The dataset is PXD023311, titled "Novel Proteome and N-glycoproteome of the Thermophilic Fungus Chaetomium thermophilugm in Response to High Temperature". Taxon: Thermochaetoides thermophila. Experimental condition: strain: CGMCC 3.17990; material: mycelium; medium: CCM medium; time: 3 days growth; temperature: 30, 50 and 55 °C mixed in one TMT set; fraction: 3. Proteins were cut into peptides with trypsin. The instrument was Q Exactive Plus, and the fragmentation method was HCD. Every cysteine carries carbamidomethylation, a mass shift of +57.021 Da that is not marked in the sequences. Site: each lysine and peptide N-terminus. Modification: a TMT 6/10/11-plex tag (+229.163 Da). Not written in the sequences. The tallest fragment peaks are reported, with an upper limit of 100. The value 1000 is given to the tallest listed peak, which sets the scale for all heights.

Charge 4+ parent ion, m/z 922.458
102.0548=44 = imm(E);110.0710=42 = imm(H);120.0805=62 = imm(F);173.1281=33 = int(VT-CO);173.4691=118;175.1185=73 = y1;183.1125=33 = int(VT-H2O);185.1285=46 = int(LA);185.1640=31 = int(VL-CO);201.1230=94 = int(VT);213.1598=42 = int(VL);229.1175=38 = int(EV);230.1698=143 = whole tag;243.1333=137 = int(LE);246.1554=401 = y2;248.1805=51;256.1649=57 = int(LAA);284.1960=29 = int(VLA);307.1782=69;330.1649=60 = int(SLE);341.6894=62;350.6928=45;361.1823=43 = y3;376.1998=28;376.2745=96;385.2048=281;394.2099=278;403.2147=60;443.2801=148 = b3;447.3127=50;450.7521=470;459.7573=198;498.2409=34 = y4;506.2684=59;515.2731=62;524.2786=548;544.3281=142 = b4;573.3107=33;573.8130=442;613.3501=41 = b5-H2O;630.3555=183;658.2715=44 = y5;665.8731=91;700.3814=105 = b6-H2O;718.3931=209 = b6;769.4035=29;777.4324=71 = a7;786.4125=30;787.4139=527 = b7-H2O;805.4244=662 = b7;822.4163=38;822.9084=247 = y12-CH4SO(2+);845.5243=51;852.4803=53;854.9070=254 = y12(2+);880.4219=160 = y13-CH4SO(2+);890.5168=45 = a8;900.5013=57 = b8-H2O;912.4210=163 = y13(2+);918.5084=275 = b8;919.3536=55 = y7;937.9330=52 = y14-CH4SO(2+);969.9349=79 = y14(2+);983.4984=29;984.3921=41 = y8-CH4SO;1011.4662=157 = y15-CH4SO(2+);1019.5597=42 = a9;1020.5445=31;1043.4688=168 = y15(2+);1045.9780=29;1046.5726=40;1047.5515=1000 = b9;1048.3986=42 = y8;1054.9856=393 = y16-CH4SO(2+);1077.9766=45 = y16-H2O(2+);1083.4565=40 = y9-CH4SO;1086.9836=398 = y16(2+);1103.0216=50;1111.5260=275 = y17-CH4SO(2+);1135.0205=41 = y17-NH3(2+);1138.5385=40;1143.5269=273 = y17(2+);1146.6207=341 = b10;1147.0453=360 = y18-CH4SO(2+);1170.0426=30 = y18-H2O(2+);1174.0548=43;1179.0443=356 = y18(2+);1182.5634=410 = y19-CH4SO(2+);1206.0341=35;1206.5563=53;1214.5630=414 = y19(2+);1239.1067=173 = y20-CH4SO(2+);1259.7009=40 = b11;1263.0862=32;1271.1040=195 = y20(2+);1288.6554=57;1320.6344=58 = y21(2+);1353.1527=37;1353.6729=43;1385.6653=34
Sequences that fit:
1. GGVTSSSLEVLAALSFDDKGFVENM[+15.9949]CHDAR: very strong
Modified residues: oxidation on M25; Explained intensity: 72%; Bond coverage: 22 of 29; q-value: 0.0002; Taxon: Chaetomium thermophilum; Neutral mass: 3685.803 Da